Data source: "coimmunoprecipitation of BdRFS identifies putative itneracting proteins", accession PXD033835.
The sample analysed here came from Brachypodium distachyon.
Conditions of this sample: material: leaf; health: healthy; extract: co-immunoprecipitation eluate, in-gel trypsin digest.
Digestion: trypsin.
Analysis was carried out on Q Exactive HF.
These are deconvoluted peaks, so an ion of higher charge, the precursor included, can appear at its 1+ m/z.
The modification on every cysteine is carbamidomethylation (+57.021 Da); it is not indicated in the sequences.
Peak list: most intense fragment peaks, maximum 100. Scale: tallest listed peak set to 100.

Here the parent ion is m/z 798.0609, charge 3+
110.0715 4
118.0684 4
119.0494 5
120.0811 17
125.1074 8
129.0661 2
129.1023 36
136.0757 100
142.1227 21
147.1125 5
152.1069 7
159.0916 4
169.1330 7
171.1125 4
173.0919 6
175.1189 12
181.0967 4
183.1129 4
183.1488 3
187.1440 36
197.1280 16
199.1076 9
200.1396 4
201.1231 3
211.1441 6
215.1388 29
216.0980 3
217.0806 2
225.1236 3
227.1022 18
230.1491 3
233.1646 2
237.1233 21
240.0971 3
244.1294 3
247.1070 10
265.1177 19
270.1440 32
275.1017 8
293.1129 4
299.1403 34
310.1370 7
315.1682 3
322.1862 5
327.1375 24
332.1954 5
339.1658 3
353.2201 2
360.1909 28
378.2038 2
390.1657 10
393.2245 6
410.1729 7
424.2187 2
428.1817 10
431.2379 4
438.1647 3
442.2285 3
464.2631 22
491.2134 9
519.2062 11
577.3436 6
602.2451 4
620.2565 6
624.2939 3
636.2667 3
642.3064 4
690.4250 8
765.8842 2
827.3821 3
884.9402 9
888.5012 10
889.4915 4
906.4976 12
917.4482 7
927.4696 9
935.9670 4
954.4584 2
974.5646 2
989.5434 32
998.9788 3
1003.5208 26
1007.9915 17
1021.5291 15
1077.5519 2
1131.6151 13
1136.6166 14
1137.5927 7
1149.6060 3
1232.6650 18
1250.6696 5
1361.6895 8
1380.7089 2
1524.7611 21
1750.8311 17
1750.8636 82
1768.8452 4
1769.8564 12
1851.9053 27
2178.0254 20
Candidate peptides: unidentified
Observed mass: 2391.161 Da